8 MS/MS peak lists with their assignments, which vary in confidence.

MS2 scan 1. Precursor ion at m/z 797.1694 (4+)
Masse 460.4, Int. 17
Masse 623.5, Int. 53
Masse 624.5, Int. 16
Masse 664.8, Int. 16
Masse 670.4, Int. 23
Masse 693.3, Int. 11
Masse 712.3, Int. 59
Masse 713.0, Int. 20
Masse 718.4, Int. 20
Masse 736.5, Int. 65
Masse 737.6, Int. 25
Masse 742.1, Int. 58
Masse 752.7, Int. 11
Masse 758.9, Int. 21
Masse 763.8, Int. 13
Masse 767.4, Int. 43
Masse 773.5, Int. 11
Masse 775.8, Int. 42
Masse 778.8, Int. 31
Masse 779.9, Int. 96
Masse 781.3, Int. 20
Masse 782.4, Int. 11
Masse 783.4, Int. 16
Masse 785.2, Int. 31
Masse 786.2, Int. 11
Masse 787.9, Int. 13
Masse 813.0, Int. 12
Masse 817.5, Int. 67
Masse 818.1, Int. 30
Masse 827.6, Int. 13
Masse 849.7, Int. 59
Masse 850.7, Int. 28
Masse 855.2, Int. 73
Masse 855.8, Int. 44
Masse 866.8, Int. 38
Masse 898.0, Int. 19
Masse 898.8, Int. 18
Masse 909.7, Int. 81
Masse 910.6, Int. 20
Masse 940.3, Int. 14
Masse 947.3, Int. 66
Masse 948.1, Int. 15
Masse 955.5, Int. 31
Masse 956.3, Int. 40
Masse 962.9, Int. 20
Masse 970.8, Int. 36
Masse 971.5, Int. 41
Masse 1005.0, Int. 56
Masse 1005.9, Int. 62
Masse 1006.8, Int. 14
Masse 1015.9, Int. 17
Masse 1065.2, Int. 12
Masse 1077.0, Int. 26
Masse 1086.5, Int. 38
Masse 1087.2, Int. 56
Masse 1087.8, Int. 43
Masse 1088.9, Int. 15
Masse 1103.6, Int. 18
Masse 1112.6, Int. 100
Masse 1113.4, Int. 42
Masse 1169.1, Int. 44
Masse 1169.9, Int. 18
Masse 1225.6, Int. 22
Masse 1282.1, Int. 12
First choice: IPAIVDPN[+0.9840]GPDGKPM[+15.9949]NVFESGAILLYLAEK (45%) or IPAIVDPNGPDGKPM[+15.9949]N[+0.9840]VFESGAILLYLAEK (20%)
The peaks do not settle the modification site.
Fragment ions (first sequence): 460.4 [y4], 623.5 [y5], 736.5 [y6], 849.7 [y7], 962.9 [y8], 956.3 [y17++], 817.5 [b16++], 1005.0 [b19++], 1112.6 [b22++], 1169.1 [b23++], 1225.6 [b24++], 1103.6 [b22-H2O++], 624.5 [y5 isotope], 737.6 [y6 isotope], 850.7 [y7 isotope]

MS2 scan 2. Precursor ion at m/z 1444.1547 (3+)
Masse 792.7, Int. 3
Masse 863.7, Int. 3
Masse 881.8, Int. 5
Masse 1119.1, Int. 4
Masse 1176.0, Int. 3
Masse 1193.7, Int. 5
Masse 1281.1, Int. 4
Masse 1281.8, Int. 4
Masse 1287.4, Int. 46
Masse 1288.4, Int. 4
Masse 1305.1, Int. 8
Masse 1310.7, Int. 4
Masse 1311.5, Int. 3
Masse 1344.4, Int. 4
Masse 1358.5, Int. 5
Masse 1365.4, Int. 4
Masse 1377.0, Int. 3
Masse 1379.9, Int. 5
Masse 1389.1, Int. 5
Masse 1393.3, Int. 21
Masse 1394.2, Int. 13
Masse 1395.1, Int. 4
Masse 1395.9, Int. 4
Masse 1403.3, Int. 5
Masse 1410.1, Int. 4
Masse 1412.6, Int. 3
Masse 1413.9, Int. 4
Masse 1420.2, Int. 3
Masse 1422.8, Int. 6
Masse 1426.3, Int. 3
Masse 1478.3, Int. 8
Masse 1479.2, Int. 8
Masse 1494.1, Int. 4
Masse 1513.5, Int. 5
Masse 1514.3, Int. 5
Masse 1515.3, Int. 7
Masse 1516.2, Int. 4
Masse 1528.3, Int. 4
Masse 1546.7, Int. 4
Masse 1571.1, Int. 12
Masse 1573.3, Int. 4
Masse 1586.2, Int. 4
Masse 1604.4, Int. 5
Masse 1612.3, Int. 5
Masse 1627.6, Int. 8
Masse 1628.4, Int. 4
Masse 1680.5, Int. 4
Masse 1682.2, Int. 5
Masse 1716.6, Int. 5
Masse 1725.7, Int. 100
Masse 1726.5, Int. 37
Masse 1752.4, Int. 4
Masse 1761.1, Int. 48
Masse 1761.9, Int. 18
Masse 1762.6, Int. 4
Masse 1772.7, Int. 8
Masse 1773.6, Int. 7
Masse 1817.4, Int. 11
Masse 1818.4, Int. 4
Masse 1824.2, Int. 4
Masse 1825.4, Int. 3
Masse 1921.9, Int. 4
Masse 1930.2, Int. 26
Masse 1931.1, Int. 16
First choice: LWTAPQIAPVLNAGLPAVIQ[+0.9840]EPLLHTAPIPFIIVAPEYQK (55%) or LWTAPQIAPVLNAGLPAVIQEPLLHTAPIPFIIVAPEYQ[+0.9840]K (10%) or LWTAPQIAPVLN[+0.9840]AGLPAVIQEPLLHTAPIPFIIVAPEYQK (10%)
The peaks do not settle the modification site.
Fragment ions (first sequence): 1515.3 [y13], 1586.2 [y14], 1824.2 [y16], 1393.3 [y25++], 1571.1 [y29++], 1725.7 [y32++], 1761.1 [y33++], 1930.2 [y36++], 1287.4 [y36+++], 881.8 [b8], 863.7 [b8-H2O], 1528.3 [b15-H2O], 1516.2 [y13 isotope], 1825.4 [y16 isotope]

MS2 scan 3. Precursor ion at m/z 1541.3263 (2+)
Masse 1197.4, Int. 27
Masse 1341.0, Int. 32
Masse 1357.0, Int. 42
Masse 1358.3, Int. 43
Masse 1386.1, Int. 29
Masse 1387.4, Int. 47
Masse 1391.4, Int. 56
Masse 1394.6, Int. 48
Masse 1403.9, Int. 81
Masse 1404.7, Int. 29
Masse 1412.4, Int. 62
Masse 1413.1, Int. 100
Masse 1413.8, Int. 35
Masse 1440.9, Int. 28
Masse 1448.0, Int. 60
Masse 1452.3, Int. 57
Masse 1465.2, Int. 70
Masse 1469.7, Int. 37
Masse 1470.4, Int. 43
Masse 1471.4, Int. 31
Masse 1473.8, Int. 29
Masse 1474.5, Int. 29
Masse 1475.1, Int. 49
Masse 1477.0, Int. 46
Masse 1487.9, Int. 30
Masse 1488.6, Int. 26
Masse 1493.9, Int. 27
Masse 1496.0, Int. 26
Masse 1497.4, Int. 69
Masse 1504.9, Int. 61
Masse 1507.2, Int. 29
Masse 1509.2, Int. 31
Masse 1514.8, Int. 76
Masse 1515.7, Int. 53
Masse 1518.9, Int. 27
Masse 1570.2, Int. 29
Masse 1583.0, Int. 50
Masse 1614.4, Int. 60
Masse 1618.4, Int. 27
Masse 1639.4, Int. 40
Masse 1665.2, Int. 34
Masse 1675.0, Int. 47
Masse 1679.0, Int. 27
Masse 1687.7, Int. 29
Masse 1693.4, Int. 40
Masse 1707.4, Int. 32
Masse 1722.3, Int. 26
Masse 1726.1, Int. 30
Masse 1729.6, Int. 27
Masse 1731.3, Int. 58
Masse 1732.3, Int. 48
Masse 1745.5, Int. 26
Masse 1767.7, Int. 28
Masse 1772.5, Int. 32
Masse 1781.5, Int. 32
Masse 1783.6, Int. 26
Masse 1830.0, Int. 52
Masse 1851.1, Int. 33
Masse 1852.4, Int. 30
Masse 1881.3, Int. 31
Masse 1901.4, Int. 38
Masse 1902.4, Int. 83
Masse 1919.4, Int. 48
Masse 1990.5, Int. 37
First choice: unassigned

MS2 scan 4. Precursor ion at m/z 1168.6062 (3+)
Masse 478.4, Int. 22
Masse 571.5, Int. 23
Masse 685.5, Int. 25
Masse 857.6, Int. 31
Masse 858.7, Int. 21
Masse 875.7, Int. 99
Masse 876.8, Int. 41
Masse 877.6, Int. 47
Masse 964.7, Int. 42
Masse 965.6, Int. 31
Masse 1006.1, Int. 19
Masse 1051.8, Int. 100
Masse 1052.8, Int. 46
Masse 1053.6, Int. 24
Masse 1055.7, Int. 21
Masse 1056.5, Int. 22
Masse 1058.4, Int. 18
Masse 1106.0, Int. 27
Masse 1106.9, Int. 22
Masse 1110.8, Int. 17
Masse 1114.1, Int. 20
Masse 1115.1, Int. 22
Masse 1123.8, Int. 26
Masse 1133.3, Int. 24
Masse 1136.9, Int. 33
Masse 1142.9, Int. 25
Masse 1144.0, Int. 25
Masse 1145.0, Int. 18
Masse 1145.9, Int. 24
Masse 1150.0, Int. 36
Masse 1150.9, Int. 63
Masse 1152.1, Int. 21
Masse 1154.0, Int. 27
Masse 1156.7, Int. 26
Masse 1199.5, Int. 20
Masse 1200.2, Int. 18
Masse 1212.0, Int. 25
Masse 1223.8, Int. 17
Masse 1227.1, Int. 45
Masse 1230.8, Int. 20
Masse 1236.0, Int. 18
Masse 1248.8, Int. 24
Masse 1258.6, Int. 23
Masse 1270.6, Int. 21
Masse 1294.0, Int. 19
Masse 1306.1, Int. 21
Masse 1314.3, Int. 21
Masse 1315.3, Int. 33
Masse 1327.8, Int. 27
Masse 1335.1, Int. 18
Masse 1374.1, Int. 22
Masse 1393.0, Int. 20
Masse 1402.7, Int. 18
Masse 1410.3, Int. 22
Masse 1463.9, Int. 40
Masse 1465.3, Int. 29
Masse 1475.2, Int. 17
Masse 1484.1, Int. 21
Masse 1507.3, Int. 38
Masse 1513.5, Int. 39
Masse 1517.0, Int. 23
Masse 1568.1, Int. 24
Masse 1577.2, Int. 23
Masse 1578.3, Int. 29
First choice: IQGMGAGFIPGILEVGILDEVVEISSNDAVEMAK with an M+2 precursor (90%)
PTMs: none
Share of listed intensity explained: 34%
Fragment ions: 478.4 [y4], 877.6 [y8], 964.7 [y9], 1051.8 [y10], 1294.0 [y12], 1393.0 [y13], 1314.3 [y25++], 875.7 [b9], 1142.9 [b12], 1484.1 [b15], 1006.1 [b20++], 1055.7 [b21++], 857.6 [b9-H2O], 858.7 [b9-H2O isotope], 876.8 [b9 isotope], 965.6 [y9 isotope], 1052.8 [y10 isotope]

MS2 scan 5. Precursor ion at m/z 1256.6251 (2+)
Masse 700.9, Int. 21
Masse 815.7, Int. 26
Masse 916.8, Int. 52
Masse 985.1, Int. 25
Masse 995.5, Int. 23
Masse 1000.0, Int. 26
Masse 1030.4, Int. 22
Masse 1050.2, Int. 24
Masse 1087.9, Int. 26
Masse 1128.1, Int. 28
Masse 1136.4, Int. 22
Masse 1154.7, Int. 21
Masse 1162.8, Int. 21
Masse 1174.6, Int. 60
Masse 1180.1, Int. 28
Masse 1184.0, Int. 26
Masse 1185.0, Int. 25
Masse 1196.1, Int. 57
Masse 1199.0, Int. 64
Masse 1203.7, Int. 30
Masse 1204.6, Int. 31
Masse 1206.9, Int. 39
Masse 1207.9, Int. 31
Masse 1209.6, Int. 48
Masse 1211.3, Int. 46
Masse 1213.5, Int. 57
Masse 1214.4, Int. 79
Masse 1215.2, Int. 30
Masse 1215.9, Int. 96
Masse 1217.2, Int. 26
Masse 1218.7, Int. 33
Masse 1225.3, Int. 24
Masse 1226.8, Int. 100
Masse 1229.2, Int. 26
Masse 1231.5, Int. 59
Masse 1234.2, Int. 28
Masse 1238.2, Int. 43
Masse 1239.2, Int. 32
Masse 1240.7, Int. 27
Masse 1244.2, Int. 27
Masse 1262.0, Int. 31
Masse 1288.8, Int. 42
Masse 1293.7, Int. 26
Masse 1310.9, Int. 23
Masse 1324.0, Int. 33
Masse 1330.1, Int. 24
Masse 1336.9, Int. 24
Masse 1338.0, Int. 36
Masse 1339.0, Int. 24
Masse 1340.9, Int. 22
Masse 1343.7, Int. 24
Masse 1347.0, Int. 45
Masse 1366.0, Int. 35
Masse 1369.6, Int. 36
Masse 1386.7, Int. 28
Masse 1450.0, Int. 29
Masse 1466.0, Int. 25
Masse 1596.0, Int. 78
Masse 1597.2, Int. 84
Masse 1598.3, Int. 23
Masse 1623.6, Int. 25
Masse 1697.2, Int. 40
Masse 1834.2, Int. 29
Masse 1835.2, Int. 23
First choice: HGIVVTAHTPLGGGAANEEWFGYK with an M+1 precursor (50%)
Fragment ions: 1596.0 [y15], 1697.2 [y16], 1834.2 [y17], 815.7 [b8], 916.8 [b9], 1184.0 [b12], 1240.7 [b13], 1597.2 [y15 isotope], 1835.2 [y17 isotope]

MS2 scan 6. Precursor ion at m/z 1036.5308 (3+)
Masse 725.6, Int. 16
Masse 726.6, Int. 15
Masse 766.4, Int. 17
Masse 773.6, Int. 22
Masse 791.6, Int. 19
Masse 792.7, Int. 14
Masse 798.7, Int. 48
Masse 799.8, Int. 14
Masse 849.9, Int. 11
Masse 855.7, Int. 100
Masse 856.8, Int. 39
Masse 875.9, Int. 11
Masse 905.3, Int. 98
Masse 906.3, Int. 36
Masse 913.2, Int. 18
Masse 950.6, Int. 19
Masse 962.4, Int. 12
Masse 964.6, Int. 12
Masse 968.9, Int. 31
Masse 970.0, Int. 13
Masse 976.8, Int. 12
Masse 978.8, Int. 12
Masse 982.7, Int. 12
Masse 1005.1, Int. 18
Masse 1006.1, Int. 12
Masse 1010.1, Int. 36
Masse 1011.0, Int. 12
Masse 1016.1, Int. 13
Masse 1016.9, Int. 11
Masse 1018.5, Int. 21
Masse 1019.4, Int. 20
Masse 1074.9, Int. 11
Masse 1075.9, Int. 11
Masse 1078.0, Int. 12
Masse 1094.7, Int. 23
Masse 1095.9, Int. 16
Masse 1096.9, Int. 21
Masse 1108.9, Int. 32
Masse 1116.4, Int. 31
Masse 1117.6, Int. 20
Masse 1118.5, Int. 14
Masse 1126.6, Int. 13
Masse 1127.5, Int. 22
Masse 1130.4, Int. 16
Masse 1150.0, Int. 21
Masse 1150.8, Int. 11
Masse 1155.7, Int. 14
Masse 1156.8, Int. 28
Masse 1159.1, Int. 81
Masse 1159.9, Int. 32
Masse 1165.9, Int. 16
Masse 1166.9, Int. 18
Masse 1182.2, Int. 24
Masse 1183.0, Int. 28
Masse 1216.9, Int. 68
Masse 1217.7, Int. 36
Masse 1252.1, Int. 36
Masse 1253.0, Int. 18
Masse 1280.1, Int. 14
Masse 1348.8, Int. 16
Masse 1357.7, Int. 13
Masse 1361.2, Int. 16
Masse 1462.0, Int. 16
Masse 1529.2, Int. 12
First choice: GGTEFLSVGPMFLLDEQ[+0.9840]TSEIGPTNVVLR (70%) or GGTEFLSVGPMFLLDEQTSEIGPTNVVLR with an M+1 precursor (5%)
A deamidated peptide is hard to tell from a heavier isotope of the unmodified one.
Fragment ions (first sequence): 798.7 [y7], 855.7 [y8], 968.9 [y9], 1159.1 [y21++], 1252.1 [y23++], 791.6 [b8], 725.6 [b14++], 1127.5 [b21++], 1155.7 [b22++], 1361.2 [b26++], 1166.9 [y11-H2O], 773.6 [b8-H2O], 799.8 [y7 isotope], 856.8 [y8 isotope], 970.0 [y9 isotope]

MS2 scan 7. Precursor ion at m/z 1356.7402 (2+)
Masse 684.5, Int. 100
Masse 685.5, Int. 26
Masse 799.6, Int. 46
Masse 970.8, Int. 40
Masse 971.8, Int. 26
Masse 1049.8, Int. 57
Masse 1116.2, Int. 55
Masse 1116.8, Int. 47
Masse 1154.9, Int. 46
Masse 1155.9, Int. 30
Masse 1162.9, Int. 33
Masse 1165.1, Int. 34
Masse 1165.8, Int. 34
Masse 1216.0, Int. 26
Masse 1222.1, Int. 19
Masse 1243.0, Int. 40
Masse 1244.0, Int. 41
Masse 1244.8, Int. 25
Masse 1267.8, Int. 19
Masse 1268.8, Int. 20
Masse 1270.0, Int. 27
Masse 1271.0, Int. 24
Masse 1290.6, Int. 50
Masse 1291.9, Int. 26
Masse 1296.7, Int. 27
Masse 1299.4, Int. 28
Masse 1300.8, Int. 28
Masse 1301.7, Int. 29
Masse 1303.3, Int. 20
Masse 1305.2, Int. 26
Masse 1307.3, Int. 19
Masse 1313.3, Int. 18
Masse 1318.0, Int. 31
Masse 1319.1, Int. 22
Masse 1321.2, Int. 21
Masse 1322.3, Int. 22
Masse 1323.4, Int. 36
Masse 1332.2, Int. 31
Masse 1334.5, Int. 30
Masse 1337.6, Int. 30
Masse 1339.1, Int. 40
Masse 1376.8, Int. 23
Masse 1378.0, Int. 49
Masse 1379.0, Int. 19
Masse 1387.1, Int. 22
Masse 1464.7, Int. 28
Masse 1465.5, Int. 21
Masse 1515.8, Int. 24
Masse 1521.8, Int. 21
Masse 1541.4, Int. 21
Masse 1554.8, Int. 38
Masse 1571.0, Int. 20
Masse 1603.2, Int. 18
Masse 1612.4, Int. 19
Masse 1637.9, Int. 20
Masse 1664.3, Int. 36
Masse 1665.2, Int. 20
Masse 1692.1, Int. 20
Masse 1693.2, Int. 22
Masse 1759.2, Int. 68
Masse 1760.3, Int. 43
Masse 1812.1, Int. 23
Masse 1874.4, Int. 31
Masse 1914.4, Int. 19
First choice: VVVAIPIFN[+0.9840]GFTALDAIGPYEVLHR (60%)
Fragment ions: 970.8 [y8], 1154.9 [y10], 1270.0 [y11], 1554.8 [y14], 1759.2 [y16], 1874.4 [y17], 971.8 [y8 isotope], 1155.9 [y10 isotope], 1271.0 [y11 isotope], 1760.3 [y16 isotope]

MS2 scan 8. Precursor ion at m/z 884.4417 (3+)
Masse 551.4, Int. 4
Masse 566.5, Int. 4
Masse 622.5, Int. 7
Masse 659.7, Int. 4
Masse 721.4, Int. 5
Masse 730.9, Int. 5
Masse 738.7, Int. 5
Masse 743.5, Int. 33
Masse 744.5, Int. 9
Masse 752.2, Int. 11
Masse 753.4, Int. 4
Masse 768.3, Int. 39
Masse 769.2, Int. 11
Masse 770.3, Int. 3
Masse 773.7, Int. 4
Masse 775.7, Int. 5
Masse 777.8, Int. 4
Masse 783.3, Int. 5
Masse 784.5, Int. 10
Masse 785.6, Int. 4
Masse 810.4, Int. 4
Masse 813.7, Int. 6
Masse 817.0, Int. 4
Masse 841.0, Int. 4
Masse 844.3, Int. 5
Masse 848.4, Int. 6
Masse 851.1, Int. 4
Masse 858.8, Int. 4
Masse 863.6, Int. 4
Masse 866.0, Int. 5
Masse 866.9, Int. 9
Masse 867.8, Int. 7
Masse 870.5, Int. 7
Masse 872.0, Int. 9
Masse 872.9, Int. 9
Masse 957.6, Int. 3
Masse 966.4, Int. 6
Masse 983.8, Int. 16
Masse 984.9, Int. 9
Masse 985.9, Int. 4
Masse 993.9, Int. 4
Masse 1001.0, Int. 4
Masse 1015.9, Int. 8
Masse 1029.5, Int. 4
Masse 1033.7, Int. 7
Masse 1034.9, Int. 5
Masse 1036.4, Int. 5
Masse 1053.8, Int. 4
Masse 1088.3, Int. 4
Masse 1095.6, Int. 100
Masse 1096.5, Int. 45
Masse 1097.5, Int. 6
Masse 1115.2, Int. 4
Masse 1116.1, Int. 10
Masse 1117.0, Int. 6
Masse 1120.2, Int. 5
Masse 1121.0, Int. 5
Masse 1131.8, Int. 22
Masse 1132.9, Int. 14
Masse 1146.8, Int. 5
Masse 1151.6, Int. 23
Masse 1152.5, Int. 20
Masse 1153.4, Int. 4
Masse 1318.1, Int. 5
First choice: ALEQEEIGYLSTWPEALVAW[+31.9898]WK (15%) or ALEQEEIGYLSTWPEALVAWW[+31.9898]K (15%)
The peaks do not settle the modification site.
Fragment ions (first sequence): 551.4 [y3], 622.5 [y4], 721.4 [y5], 1131.8 [y9], 813.7 [b7], 870.5 [b8], 1033.7 [b9], 1146.8 [b10], 752.2 [b13-H2O++], 1132.9 [y9 isotope]

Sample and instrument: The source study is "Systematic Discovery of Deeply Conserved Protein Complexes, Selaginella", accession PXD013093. The material is from Selaginella moellendorffii. enzyme=trypsin. MS instrument: Orbitrap Fusion Lumos. Fragment tolerance: 0.5 m/z.